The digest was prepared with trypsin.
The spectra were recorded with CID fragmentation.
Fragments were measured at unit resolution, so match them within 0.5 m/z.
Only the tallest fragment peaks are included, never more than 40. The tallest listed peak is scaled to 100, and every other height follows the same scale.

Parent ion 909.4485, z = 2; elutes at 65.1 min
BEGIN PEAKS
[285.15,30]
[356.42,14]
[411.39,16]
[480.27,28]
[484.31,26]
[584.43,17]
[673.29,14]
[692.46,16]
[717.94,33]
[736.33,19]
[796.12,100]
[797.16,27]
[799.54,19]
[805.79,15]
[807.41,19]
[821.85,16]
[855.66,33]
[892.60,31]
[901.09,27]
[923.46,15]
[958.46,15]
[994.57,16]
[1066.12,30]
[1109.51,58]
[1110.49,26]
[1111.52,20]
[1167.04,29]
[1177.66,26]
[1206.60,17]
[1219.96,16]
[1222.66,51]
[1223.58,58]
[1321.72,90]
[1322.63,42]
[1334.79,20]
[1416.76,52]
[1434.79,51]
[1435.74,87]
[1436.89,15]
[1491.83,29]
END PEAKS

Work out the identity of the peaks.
{"484.31": "y4", "736.33": "y6 +HD", "994.57": "y8 +EE", "1109.51": "y9 +D", "1222.66": "y10 +I", "1321.72": "y11 +V", "1434.79": "y12 +I", "717.94": "y12++", "796.12": "y14++ +GV", "285.15": "b3 +NLG", "1334.79": "b12", "480.27": "b5-NH3", "692.46": "b7-NH3", "1491.83": "b14-NH3", "356.42": "a4", "1110.49": "y9 isotope", "1322.63": "y11 isotope"}

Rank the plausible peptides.
NLGVIVIDEEHDSSYK (prob. 0.99)

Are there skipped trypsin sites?
None.

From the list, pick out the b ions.
b3 and b12.

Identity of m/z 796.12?
m/z 796.12 is due to y14++, that is, the last 14 residues (GVIVIDEEHDSSYK), charge 2+.

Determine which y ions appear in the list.
y4, y6, y8, y9, y10, y11, y12 and y14.